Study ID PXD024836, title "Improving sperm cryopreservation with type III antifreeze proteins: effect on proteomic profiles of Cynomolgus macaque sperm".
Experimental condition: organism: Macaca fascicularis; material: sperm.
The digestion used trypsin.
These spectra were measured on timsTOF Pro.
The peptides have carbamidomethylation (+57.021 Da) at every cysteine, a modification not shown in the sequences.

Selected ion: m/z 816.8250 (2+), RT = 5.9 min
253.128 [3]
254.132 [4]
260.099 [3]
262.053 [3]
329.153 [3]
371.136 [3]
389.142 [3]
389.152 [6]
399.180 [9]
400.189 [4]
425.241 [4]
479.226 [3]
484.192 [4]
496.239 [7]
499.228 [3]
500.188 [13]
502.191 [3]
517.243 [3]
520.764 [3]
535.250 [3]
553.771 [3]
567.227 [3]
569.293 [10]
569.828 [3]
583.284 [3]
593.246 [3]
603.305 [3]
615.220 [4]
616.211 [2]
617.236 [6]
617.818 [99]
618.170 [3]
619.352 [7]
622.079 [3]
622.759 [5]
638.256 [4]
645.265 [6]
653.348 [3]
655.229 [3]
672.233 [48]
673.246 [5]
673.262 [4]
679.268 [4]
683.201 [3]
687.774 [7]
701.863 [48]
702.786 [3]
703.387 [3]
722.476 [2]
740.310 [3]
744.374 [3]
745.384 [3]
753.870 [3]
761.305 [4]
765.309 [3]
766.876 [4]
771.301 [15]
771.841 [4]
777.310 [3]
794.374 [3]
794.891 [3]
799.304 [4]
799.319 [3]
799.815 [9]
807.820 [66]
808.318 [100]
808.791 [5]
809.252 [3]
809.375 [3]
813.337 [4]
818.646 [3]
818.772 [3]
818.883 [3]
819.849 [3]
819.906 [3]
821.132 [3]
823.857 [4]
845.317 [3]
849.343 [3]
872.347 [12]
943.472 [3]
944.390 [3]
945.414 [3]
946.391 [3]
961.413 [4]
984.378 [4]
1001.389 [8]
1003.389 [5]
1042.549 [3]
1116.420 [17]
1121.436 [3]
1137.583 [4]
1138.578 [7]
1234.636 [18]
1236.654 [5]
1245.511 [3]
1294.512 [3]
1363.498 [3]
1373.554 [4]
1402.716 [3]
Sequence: QMEKDETVGDCSPH, probability 0.99
Formula: C64H101N19O27S2
Bond coverage: 10 of 13
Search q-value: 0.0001
Measured neutral mass: 1631.635 Da
Order not fixed by the main ion series: Q1-M2, C11-S12, P13-H14
Identified fragments: [(808.318, "parent-NH3++"), (807.820, "parent-H2O++"), (672.233, "y6"), (1116.420, "y10"), (771.301, "y7"), (500.188, "y4"), (872.347, "y8"), (1001.389, "y9"), (389.152, "b3"), (622.759, "y11++"), (1373.554, "y12"), (615.220, "y5"), (961.413, "b8"), (761.305, "b6"), (638.256, "b11-H2O++"), (845.317, "b7-NH3"), (260.099, "b2"), (1363.498, "b12-NH3"), (253.128, "y2"), (499.228, "b4-H2O"), (371.136, "b3-H2O"), (944.390, "b8-NH3"), (517.243, "b4")]